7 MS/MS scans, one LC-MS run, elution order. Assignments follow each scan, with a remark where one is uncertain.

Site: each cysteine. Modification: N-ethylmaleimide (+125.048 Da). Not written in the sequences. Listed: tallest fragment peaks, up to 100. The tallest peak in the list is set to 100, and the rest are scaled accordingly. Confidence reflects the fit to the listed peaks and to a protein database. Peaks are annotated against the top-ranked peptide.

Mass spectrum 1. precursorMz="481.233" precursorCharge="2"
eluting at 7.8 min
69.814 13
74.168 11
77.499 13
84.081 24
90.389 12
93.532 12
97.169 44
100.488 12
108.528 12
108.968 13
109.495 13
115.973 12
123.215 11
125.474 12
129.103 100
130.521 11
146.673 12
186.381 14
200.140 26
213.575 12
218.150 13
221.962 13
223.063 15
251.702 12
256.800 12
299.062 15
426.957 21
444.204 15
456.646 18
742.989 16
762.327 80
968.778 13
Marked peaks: no ion series assigned
Top hit: not identified

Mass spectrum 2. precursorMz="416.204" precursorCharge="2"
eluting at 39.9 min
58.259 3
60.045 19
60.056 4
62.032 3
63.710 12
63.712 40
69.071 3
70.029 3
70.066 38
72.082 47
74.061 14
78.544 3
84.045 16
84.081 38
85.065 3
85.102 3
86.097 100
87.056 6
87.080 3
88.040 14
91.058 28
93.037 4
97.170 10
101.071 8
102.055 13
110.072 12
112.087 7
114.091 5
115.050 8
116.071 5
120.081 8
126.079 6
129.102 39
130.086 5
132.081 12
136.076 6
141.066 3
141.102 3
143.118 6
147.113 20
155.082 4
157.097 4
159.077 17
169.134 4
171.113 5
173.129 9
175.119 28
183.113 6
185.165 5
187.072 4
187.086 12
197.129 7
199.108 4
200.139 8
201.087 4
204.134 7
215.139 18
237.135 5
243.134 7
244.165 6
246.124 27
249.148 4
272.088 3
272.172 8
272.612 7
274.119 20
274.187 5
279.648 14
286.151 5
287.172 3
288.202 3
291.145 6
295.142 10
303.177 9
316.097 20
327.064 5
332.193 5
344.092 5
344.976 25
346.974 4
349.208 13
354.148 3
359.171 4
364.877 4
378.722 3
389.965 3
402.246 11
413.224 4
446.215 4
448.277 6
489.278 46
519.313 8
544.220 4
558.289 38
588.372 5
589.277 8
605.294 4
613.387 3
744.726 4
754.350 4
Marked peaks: 147.113 y1, 204.134 y2, 332.193 y3, 558.289 y5, 279.648 y5 2+, 274.119 b2, 129.102 y1-H2O, 130.086 y1-NH3, 60.045 a1, 246.124 a2, 70.066 imm(P), 84.045 imm(E-H2O), 84.081 imm(K-NH3), 101.071 imm(Q), 102.055 imm(E)
Top hit: SWPEQGK (prob. 50%); alternatively something unlisted (prob. 50%)

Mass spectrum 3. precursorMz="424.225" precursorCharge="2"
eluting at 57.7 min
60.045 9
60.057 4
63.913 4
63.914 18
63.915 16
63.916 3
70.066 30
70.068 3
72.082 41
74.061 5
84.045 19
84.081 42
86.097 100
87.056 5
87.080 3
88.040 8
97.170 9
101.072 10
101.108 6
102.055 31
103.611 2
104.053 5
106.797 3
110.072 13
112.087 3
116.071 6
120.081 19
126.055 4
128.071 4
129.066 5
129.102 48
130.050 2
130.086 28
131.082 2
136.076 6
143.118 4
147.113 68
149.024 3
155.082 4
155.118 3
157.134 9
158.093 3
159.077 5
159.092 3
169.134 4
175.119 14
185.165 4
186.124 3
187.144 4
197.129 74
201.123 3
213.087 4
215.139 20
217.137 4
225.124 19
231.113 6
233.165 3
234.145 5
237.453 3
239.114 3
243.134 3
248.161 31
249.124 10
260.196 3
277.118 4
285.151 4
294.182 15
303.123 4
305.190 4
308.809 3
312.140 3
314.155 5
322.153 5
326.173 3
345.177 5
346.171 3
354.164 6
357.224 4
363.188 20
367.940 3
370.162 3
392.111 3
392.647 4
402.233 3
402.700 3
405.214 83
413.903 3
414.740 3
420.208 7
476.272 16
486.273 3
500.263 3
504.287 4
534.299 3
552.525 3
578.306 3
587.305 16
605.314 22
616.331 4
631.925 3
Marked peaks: 147.113 y1, 248.161 y2, 363.188 y3, 476.272 y4, 605.314 y5, 243.134 b2, 129.102 y1-H2O, 130.086 y1-NH3, 345.177 y3-H2O, 587.305 y5-H2O, 225.124 b2-H2O, 354.164 b3-H2O, 102.055 a1, 215.139 a2, 74.061 imm(T), 84.045 imm(E-H2O), 84.081 imm(K-NH3), 86.097 imm(L/I), 88.040 imm(D), 101.108 imm(K)
Top hit: EIELDTK (prob. 90%)
Share of listed intensity explained: 46%; Cleavages seen: 5 of 6

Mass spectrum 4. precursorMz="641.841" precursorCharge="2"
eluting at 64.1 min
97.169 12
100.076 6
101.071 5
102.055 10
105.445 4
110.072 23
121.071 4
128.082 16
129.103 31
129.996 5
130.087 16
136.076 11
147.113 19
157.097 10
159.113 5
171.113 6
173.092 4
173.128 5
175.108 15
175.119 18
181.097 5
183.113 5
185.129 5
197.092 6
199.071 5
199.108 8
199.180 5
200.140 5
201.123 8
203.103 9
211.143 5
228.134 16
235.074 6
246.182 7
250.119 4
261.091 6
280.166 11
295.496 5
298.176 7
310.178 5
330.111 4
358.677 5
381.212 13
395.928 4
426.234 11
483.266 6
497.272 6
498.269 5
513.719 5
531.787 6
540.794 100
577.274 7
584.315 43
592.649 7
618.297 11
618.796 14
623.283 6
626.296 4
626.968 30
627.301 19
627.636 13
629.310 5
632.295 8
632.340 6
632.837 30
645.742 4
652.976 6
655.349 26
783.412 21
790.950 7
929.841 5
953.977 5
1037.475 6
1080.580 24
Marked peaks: 175.119 y1, 584.315 y5, 655.349 y6, 783.412 y7, 1080.580 y10, 540.794 y10 2+, 203.103 b2, 483.266 y9-H2O 2+, 531.787 y10-H2O 2+, 175.108 a2, 632.837 precursor-H2O 2+, 280.166 internal PTV-H2O, 298.176 internal PTV, 426.234 internal PTVQ, 497.272 internal PTVQA, 101.071 imm(Q)
Top hit: TTPTVQAPTPNR (prob. 85%); alternatively something unlisted (prob. 15%)
Share of listed intensity explained: 41%; Cleavages seen: 5 of 11

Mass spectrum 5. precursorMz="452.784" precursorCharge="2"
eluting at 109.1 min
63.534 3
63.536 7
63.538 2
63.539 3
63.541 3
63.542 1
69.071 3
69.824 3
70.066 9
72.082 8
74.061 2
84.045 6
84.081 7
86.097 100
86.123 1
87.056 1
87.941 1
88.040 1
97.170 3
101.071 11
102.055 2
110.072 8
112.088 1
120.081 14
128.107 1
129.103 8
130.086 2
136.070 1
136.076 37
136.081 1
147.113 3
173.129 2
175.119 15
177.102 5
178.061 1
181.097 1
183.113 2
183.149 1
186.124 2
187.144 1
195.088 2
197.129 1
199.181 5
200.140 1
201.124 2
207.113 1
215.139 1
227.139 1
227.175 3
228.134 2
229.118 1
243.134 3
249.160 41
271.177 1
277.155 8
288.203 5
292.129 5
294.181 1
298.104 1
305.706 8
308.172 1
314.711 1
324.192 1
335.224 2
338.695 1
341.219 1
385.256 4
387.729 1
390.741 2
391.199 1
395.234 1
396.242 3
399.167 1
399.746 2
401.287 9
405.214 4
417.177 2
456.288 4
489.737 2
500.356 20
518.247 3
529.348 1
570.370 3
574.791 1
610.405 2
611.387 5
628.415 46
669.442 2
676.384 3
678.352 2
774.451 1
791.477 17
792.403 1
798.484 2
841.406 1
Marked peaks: 175.119 y1, 288.203 y2, 401.287 y3, 500.356 y4, 628.415 y5, 314.711 y5 2+, 791.477 y6, 396.242 y6 2+, 277.155 b2, 405.214 b3, 271.177 y2-NH3, 611.387 y5-NH3, 774.451 y6-NH3, 387.729 y6-NH3 2+, 249.160 a2, 199.181 internal IL-CO, 200.140 internal QV-CO, 227.175 internal IL, 228.134 internal QV, 292.129 internal YQ, 341.219 internal QVI, 391.199 internal YQV, 72.082 imm(V), 84.045 imm(Q-NH3), 86.097 imm(L/I), 101.071 imm(Q), 112.088 imm(R-NH3), 136.076 imm(Y)
Top hit: IYQVILR (prob. 95%)
Share of listed intensity explained: 68%; Cleavages seen: 6 of 6

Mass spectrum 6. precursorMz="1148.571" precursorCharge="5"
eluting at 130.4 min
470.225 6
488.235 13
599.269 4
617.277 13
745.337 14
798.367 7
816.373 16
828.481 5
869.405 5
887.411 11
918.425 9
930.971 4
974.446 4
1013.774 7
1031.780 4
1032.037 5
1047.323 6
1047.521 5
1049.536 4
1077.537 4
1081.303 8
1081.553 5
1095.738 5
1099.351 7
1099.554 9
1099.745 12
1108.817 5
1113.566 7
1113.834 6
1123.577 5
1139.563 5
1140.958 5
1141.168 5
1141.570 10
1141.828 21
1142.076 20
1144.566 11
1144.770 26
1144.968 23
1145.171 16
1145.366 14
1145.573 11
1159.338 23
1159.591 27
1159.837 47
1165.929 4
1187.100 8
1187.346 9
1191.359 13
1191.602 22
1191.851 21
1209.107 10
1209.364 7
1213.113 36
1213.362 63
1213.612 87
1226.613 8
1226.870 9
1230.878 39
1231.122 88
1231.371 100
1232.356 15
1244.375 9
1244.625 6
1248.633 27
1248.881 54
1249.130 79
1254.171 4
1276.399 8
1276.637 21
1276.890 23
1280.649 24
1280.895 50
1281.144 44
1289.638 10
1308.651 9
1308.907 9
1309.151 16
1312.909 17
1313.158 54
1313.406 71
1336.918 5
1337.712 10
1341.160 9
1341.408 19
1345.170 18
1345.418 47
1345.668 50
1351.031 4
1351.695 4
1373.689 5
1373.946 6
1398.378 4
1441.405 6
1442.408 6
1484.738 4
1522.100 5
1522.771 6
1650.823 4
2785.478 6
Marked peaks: no ion series assigned
Top hit: none found

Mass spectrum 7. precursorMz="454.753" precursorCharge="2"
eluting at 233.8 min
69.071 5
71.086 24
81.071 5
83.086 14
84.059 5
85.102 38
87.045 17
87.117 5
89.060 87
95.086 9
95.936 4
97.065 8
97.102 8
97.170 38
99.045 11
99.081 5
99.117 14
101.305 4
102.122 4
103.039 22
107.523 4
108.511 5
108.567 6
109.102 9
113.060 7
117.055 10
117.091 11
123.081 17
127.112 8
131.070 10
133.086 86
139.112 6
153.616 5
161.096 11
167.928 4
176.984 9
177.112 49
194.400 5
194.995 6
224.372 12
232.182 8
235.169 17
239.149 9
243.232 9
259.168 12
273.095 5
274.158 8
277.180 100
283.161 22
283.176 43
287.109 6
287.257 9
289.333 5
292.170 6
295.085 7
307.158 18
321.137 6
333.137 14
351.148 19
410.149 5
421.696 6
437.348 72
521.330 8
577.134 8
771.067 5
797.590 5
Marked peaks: no ion series assigned
Top hit: not identified

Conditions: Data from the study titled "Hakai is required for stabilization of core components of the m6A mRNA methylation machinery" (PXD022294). The biological material was derived from Drosophila melanogaster. The sample: strain: S2R+; material: cells; genotype: control knockdown (lacZ dsRNA). Digestion protease: trypsin. Fragmentation was carried out by HCD, with Q Exactive Plus as the instrument.